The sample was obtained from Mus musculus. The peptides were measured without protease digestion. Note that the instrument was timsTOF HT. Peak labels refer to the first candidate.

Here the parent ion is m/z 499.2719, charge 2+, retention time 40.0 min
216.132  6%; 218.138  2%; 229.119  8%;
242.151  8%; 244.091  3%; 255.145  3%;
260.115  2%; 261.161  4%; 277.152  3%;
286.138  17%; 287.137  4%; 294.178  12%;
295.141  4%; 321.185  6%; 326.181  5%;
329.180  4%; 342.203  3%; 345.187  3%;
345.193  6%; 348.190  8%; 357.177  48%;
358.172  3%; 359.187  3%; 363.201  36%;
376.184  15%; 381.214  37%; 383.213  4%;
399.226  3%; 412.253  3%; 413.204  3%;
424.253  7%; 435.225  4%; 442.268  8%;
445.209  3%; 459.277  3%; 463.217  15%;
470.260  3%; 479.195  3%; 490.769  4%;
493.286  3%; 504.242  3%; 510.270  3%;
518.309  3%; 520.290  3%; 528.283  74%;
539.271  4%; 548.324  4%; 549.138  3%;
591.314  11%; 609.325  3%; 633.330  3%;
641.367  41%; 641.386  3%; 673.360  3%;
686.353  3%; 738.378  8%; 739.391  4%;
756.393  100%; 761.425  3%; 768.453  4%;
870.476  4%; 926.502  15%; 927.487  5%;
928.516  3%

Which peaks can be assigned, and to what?
int(ID) 229.119
b3 242.151
int(IF) 261.161
y2-NH3 277.152
int(GID) 286.138
y2 294.178
y5²⁺ 321.185
a4 329.180
int(IDI) 342.203
int(IFS) 348.190
b4 357.177
y3-H2O 363.201
int(DIF) 376.184
y3 381.214
int(GIDI) 399.226
a5 442.268
int(DIFS) 463.217
b5 470.260
y4-H2O 510.270
y4 528.283
y5 641.367
b7-H2O 686.353
y6-H2O 738.378
y6 756.393
y8 926.502

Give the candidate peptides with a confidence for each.
AGIDIFSKF
Reliability: secure